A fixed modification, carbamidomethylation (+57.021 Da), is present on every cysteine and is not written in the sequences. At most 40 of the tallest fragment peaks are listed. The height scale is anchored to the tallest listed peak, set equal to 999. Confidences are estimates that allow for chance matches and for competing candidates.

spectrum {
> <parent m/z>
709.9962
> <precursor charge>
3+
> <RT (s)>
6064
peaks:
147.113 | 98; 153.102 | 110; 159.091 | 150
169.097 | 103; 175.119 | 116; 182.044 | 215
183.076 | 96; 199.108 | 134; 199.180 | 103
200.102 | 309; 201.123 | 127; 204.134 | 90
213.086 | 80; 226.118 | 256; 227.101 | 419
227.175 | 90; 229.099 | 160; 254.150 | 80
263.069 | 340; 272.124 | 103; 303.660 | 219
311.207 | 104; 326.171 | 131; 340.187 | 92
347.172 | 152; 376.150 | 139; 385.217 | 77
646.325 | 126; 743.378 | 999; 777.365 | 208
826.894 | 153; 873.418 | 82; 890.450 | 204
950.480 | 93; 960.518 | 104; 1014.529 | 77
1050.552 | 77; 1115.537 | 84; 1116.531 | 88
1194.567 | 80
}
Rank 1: DM[Oxidation]LESPDFSTVLNTCLNR
P(correct): 90%
PTMs: oxidation on M2
Molecular formula: C88H142N24O33S2
Bond coverage: 5 of 17
Protein: Peroxisomal biogenesis factor 3 (PEX3, P56589)
Observed mass: 2126.967 Da
Stretches of unproven order: D1-M2, E4-V11, N13-N17
Fragment ions: [(175.119, "y1"), (777.365, "y6"), (890.450, "y7"), (263.069, "b2"), (376.150, "b3"), (385.217, "y3-NH3"), (873.418, "y7-NH3")]

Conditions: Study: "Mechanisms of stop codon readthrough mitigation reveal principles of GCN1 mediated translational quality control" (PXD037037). Organisms in this study: Caenorhabditis elegans and Homo sapiens. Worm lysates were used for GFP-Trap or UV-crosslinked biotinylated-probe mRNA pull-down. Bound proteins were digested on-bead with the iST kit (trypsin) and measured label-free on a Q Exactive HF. Protease for the digest: trypsin. The peptide ions were fragmented by HCD; the mass spectrometer was Q Exactive HF.